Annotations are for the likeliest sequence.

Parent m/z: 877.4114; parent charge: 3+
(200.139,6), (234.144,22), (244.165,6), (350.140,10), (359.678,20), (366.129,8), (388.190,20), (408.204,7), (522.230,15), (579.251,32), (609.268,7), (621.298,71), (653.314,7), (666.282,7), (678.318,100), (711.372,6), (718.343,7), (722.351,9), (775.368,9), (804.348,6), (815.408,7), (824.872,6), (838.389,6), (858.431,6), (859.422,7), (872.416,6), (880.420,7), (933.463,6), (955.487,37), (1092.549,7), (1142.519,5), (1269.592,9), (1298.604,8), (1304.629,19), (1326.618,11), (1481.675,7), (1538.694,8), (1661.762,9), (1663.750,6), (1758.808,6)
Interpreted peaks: 234.144 (y2 +SK) | 711.372 (y6) | 858.431 (y7 +F) | 955.487 (y8 +P) | 1092.549 (y9 +H) | 1304.629 (y11 +PD) | 1661.762 (y14 +PME) | 1758.808 (y15 +P) | 579.251 (b4) | 678.318 (b5 +V) | 775.368 (b6 +P) | 388.190 (b6^2) | 872.416 (b7 +P) | 1326.618 (b11) | 1538.694 (b13 +PD) | 838.389 (b14^2 +H) | 1142.519 (b19^2) | 366.129 (internal SYD) | 609.268 (internal PFYSN) | 722.351 (internal PFYSNI)
Interpretation: (+57.02)-RSYDVPPPPMEPDHPFYSNISK (0.50); else RSYD(+57.02)VPPPPMEPDHPFYSNISK (0.10); else another sequence or form (0.40)
These differ only in where the modification sits.
Neutral mass: 2629.212 Da

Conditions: The biological source of the sample is Homo sapiens. Experimental condition: strain: A549; material: cells; extract: PGAM1 immunoprecipitate, in-gel digest. enzyme=trypsin. The mass spectrometer used was Q Exactive HF, with HCD as the fragmentation method.